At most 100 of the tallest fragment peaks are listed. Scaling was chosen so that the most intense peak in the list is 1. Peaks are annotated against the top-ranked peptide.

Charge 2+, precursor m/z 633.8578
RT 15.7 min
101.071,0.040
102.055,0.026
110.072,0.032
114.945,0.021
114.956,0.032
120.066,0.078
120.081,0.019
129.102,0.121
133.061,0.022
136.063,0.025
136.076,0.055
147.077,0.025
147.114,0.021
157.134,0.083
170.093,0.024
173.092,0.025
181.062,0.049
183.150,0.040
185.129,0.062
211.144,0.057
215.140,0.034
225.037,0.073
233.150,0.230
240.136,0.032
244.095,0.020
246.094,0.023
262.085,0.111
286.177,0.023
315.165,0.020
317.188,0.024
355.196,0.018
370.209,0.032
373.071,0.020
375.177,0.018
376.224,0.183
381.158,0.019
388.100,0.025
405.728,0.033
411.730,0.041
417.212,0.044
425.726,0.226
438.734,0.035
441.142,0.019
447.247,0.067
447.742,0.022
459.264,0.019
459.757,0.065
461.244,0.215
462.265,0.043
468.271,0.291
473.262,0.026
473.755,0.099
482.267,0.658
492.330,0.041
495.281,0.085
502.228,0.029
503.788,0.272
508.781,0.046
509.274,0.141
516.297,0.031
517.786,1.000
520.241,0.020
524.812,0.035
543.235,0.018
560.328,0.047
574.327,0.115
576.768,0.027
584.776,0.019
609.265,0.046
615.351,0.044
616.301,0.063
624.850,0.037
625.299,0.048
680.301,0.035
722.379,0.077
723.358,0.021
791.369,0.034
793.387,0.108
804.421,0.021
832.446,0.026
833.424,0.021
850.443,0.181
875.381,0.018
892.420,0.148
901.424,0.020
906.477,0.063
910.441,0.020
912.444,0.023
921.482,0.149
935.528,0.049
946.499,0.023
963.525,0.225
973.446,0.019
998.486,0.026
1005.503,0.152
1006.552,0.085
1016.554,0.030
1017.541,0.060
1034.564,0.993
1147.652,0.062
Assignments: 120.07 y1, 233.15 y2, 912.44 y8, 492.33 b4, 722.38 b6, 850.44 b7, 425.73 b7^2, 963.53 b8, 482.27 b8^2, 1034.56 b9, 517.79 b9^2, 1147.65 b10, 574.33 b10^2, 102.06 y1-H2O, 215.14 y2-H2O, 286.18 y3-H2O, 833.42 b7-NH3, 417.21 b7-NH3^2, 946.50 b8-NH3, 473.26 b8-H2O^2, 473.76 b8-NH3^2, 1016.55 b9-H2O, 1017.54 b9-NH3, 508.78 b9-H2O^2, 509.27 b9-NH3^2, 935.53 a8, 624.85 parent-H2O^2, 157.13 int(LA-CO), 185.13 int(LA), 244.10 int(DQ), 101.07 Q immonium, 110.07 H immonium
Candidates:
  KILHDDQLAIT | 99%
PTMs: none | Precursor mass error: +2.4 ppm

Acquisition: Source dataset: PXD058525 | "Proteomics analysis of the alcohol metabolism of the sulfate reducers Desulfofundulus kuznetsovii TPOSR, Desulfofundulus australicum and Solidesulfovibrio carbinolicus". Sample details: organism: Desulfofundulus kuznetsovii; strain: TPOSR; material: cells; genotype: wild type; treatment: electron donor: butanol; dose: 5 mM; medium: sulfate basal medium with cobalt and vitamin B12; time: mid-exponential phase; setting: 55 °C. Proteins were proteolysed with trypsin. Spectra from Orbitrap Exploris 480, fragmentation method HCD.